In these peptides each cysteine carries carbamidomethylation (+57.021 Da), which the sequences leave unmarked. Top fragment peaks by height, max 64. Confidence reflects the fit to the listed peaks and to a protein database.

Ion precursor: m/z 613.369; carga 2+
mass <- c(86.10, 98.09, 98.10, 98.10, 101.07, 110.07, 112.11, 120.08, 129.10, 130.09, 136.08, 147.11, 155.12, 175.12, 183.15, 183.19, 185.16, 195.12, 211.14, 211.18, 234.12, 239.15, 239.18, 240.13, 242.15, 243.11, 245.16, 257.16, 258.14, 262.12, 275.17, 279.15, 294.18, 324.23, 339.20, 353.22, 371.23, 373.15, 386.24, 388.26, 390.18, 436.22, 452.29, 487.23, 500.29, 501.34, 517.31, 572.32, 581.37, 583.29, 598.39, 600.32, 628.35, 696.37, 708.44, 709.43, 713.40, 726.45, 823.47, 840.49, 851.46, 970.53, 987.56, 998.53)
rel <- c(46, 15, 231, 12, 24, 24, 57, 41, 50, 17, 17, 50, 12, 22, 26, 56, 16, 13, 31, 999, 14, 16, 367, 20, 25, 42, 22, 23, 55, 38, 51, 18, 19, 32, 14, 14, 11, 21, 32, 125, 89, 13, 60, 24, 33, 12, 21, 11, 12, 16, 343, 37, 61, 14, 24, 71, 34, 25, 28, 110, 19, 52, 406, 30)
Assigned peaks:
- 147.11: y1
- 275.17: y2
- 388.26: y3
- 501.34: y4
- 598.39: y5
- 726.45: y6
- 840.49: y7
- 987.56: y8
- 239.18: b2
- 386.24: b3
- 500.29: b4
- 628.35: b5
- 129.10: y1-18
- 130.09: y1-17
- 257.16: y2-18
- 258.14: y2-17
- 371.23: y3-17
- 581.37: y5-17
- 709.43: y6-17
- 823.47: y7-17
- 970.53: y8-17
- 112.11: a1
- 211.18: a2
- 183.15: PI-28 internal
- 211.14: PI internal
- 234.12: FN-28 internal
- 242.15: LQ internal
- 243.11: NQ internal
- 262.12: FN internal
- 324.23: PIL internal
- 339.20: QPI internal
- 390.18: FNQ internal
- 452.29: QPIL internal
- 487.23: FNQP internal
- 86.10: imm(L/I)
- 101.07: imm(Q)
- 120.08: imm(F)
Best match: [Delta:H(2)C(2)]-LVFNQPILQK
P(correct): 0.85
Explained intensity: 82%
Cleavages seen: 8 of 9
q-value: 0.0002
Observed mass: 1224.723 Da

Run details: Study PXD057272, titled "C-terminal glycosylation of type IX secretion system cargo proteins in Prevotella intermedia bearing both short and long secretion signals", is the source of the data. Derived from Prevotella intermedia ATCC 25611 = DSM 20706. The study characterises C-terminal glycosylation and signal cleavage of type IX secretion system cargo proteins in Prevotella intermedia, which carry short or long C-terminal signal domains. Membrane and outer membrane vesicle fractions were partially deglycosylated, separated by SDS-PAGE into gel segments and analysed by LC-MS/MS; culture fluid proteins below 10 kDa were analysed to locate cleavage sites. Recorded for this sample: strain: ATCC 25611; medium: brain-heart infusion and tryptic soy broth with hemin, vitamin K and cysteine; time: 24 h growth. The proteins were cleaved with trypsin. The mass spectrometer was Orbitrap Fusion Lumos.